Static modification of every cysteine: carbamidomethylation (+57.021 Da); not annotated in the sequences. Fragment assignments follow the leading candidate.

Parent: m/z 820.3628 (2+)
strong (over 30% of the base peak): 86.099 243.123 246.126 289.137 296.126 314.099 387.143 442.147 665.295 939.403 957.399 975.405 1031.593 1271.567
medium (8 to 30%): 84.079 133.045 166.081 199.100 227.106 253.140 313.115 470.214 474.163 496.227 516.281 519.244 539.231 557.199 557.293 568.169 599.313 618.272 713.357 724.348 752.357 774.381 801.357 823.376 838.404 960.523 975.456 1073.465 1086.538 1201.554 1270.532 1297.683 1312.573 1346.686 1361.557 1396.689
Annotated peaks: imm L/I 86.10; b5+ 557.29; y5+ 665.30; b7+ 801.36; b9-H2O+ 957.40; b12+ 1361.56
Candidate: ILENSEDSSPECLF
Chance of being right: 90%
Modifications: only the fixed ones
Molecular formula: C69H106N16O28S
Calculated mass: 1638.7083 Da
Precursor error: +1.7 ppm
Bonds covered: 4 of 13
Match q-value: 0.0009
Protein match: Lymphoid-specific helicase (HELLS, Q9NRZ9)
Protein positions: 825-838
Precursor neutral mass: 1638.711 Da

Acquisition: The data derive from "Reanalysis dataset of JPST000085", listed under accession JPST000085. Organism of origin: Homo sapiens. Deep single-shot proteome profiling of a human induced pluripotent stem cell line using a two-meter monolithic silica C18 capillary column without prefractionation. There are no experimental groups; runs appear to be repeated analyses of three samples. Conditions of this sample: strain: 585A1 induced pluripotent stem cell line; material: cells. For digestion, trypsin was used. What were the spectra measured on? TripleTOF 5600.